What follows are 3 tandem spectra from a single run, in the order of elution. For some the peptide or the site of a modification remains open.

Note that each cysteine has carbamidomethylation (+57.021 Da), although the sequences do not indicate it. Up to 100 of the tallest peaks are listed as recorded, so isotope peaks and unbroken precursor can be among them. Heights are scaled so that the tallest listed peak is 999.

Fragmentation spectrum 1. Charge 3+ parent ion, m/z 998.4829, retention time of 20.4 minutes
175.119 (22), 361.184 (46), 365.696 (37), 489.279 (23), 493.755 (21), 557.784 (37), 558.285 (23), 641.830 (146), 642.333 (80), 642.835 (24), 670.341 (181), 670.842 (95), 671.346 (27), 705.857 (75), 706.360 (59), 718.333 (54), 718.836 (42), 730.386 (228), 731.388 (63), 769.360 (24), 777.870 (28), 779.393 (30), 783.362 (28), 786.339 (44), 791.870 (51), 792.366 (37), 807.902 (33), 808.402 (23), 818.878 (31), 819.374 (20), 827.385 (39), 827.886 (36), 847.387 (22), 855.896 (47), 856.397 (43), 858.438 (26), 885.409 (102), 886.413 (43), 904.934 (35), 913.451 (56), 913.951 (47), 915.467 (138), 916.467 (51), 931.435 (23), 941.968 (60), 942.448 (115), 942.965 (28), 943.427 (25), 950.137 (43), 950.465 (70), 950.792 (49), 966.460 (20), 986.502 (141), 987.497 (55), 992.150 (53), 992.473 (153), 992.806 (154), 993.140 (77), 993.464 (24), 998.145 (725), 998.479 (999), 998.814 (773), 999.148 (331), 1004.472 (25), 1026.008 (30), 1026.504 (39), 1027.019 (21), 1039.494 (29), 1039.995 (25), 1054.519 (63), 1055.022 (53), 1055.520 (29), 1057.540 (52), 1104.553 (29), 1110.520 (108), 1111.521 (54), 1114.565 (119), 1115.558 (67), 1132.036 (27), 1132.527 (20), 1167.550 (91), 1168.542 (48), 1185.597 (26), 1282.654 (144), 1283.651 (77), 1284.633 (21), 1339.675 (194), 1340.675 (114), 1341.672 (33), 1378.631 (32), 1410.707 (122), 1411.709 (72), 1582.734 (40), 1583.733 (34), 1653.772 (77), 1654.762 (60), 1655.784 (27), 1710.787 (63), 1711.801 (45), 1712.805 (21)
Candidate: no peptide assigned

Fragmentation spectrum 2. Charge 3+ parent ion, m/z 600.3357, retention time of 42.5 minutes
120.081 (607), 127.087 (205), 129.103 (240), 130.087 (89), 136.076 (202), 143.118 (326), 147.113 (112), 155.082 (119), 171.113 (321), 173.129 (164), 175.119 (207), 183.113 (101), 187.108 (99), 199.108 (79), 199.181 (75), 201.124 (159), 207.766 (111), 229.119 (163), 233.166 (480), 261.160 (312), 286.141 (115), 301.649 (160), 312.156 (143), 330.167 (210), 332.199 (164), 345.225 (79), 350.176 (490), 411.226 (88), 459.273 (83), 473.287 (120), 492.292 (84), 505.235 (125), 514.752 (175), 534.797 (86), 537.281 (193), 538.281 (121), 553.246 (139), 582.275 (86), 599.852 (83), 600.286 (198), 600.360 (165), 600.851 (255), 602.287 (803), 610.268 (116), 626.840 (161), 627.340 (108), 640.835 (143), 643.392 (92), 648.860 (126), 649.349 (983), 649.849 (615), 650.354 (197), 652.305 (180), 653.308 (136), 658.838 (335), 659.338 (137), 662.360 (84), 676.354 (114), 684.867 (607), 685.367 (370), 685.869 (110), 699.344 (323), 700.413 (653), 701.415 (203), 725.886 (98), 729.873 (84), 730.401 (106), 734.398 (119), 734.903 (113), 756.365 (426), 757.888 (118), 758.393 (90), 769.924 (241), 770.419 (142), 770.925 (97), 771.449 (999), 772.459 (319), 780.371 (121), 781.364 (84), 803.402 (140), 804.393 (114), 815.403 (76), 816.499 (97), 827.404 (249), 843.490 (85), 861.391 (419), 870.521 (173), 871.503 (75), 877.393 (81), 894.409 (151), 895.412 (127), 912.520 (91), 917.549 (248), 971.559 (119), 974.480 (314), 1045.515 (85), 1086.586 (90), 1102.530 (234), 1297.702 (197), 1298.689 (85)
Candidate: LFAVAPNQN[Deamidated]LKEQGLR - about even, 40%; or LFAVAPNQ[Deamidated]NLKEQGLR - less likely, 35%; or LFAVAPN[Deamidated]QNLKEQGLR - less likely, 15%
What each peak is, assuming the first:
120.081: immonium F
175.119: y1
233.166: a2
261.160: b2
332.199: b3
345.225: y3
473.287: y4
534.797: y9-H2O 2+
640.835: y11-NH3 2+
649.349: y11 2+
649.849: y11 2+ iso1
650.354: y11 2+ iso2
676.354: y12-NH3 2+
684.867: y12 2+
685.367: y12 2+ iso1
685.869: y12 2+ iso2
725.886: y13-NH3 2+
734.398: y13 2+
734.903: y13 2+ iso1
769.924: y14 2+
843.490: y7
1086.586: y9
1297.702: y11

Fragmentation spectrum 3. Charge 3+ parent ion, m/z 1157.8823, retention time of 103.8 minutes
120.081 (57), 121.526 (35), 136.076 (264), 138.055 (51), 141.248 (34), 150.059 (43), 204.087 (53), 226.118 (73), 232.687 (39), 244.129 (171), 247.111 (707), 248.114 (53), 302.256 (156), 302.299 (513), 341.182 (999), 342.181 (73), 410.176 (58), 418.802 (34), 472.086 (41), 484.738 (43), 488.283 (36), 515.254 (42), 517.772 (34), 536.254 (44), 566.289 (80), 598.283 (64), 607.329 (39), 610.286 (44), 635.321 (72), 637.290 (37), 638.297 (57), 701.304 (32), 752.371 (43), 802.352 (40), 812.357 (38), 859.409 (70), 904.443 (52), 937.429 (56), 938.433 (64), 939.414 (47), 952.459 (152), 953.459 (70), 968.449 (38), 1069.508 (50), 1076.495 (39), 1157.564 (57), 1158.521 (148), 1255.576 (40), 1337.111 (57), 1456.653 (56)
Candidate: VFLQM[Oxidation]PSEQAAGLYAGQ[Deamidated]YVHSSFSGYLLYPM - less likely, 25%; or VFLQM[Oxidation]PSEQAAGLYAGQYVHSSFSGYLLYPM as its M+1 isotope - less likely, 20%; or VFLQM[Oxidation]PSEQ[Deamidated]AAGLYAGQYVHSSFSGYLLYPM - less likely, 15%
What each peak is, assuming the first:
120.081: immonium F
136.076: immonium Y
150.059: y1
247.111: y2
248.114: y2 iso1
410.176: y3
488.283: b4
536.254: int(FLQM[Oxidation])
607.329: a5
635.321: b5
1076.495: b9
1337.111: b25 2+

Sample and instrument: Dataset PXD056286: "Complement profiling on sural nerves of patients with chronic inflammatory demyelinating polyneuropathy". The sample under study is from Homo sapiens. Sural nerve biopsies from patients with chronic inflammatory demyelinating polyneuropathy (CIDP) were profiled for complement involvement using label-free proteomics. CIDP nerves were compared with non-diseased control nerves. Conditions of this sample: material: sural nerve. enzyme=trypsin. Mass spectrometer: Q Exactive HF. Fragmentation method: HCD.